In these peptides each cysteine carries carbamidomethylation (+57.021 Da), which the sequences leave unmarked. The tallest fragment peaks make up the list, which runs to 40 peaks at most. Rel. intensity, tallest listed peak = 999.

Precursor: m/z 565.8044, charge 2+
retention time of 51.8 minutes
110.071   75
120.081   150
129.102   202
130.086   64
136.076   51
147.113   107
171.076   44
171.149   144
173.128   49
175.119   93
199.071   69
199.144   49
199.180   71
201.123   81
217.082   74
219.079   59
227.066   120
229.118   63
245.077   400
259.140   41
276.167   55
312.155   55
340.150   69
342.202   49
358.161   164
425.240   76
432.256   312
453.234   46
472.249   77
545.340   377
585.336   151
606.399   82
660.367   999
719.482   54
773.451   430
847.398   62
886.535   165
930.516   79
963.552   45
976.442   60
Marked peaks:
mz,ion
175.12,y1 +R
276.17,y2 +T
432.26,y4 +GV
545.34,y5 +L
660.37,y6 +D
773.45,y7 +I
886.54,y8 +L
245.08,b2 +ED
358.16,b3 +L
259.14,y2-NH3
227.07,b2-H2O
340.15,b3-H2O
453.23,b4-H2O
217.08,a2
173.13,internal VT-CO
201.12,internal VT
229.12,internal DL
342.20,internal DLI
Peptide: EDLIDLGVTR 99%
Molecular formula: C48H83N13O18 | Precursor mass error: -3.2 ppm | Matched intensity: 66% | Cleavages seen: 7 of 9 | Stretches of unproven order: E1-D2, G7-V8

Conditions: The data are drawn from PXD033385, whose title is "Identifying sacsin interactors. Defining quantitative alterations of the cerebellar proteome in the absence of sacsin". Species in the dataset: Homo sapiens and Mus musculus. Conditions of this sample: strain: C57BL/6; material: cerebellum; genotype: Sacs knockout; extract: whole tissue lysate (8 M urea); method: Orbitrap Exploris 480. The enzyme used for digestion was trypsin. Which fragmentation method? HCD.